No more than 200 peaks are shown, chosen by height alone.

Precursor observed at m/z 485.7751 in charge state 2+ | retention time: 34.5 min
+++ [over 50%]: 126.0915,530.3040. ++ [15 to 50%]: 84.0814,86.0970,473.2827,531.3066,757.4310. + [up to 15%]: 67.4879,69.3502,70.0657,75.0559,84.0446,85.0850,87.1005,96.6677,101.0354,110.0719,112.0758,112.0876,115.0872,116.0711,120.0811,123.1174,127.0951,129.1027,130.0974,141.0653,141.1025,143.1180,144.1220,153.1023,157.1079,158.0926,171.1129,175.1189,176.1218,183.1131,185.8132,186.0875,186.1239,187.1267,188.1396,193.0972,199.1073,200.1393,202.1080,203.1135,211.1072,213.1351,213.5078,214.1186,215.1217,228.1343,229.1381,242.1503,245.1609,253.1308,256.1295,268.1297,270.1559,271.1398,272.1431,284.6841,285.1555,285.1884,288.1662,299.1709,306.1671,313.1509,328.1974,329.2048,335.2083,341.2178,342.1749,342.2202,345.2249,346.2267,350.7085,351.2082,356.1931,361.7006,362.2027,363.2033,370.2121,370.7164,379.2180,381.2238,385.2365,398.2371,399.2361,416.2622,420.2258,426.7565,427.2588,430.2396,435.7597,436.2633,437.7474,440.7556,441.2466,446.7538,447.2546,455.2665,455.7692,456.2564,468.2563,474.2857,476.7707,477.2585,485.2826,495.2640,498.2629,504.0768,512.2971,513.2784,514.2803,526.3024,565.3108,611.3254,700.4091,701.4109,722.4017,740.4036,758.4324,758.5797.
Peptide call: no peptide assigned
Measured neutral mass: 969.536 Da

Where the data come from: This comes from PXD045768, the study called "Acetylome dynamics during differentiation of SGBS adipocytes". Source species: Homo sapiens. Experimental condition: strain: SGBS; material: differentiating adipocytes (cells); treatment: adipogenic differentiation; extract: acetyl-lysine immunoaffinity enriched peptides. Digestion enzyme: trypsin. The spectra were recorded on Q Exactive HF.